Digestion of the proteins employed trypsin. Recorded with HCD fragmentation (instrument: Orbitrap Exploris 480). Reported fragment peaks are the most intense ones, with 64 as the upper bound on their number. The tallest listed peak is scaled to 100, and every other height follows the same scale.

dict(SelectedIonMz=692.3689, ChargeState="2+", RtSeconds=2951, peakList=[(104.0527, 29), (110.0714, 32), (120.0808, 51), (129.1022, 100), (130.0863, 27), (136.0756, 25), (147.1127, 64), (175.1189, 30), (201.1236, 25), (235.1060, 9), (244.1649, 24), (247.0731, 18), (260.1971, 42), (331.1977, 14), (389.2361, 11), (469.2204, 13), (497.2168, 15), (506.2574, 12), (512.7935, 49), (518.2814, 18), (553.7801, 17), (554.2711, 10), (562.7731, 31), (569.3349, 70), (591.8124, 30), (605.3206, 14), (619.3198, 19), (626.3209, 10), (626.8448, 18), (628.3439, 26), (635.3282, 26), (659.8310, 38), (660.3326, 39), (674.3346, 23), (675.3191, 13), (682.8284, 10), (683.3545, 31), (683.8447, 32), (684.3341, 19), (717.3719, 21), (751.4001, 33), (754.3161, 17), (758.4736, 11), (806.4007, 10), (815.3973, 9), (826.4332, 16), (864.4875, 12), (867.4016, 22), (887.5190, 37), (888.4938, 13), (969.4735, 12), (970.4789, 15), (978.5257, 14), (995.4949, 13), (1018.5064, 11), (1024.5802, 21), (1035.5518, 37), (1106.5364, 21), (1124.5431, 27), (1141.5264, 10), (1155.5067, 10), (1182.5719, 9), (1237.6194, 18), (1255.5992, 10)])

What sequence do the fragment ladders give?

For precursor m/z 692.3689 and charge 2+: neutral mass 1382.723 Da.

The y ladder begins at 19.018 (water plus a proton) and is read from the C-terminus:
y1 147.1127: +128.0949 = K
y2 260.1971: +113.0844 = L/I
y3 389.2361: +129.0390 = E
y(n) 758.4736: +369.2375 = a gap that this step does not resolve
y(n) 887.5190: +129.0454 = E
y(n) 1024.5802: +137.0612 = H
Last y -> MH+ (whole peptide): 359.15 = a gap that this step does not resolve

b-ion ladder, read starting at the N-terminus, from a single proton (1.007):
b2 247.0731: +246.0658 = a mass that would fit D + M
b4 497.2168: +250.1437 = a mass that would fit H + L/I
b6 754.3161: +257.0993 = a mass that would fit A + W, or C(+57.02) + P, or E + Q
b7 867.4016: +113.0855 = L/I
b8 995.4949: +128.0933 = K
b9 1124.5431: +129.0482 = E
b10 1237.6194: +113.0763 = L/I
Subtracting water and the last b ion from MH+: 128.10 = K

The complement of y 1024.5802 lies 113.08 from b 247.0731: L/I
The complement of y 758.4736 lies 128.05 from b 754.3161: Q

So far the sequence reads <gap 246.0658>LHEQLKELK, with masses in place of the unread parts. Leu and Ile weigh the same, so both are written L.

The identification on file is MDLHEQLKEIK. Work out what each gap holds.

Gap 246.0658 -> MD (246.067)
The peptide's calculated mass is 1382.723 Da.

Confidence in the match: confident, 99%
Fragment ions:
129.1022 y(1)-H2O
569.3349 y(9)^2+
147.1127 y(1)
512.7935 y(8)^2+
260.1971 y(2)
887.5190 y(7)
683.8447 p-NH3^2+
110.0714 immonium H
683.3545 p-H2O^2+
562.7731 b(9)^2+
104.0527 immonium M
130.0863 y(1)-NH3
1124.5431 b(9)
867.4016 b(7)
1106.5364 b(9)-H2O
1024.5802 y(8)
619.3198 b(10)^2+
247.0731 b(2)
1237.6194 b(10)
626.8448 y(10)^2+
754.3161 b(6)
497.2168 b(4)
469.2204 a(4)
995.4949 b(8)
389.2361 y(3)
758.4736 y(6)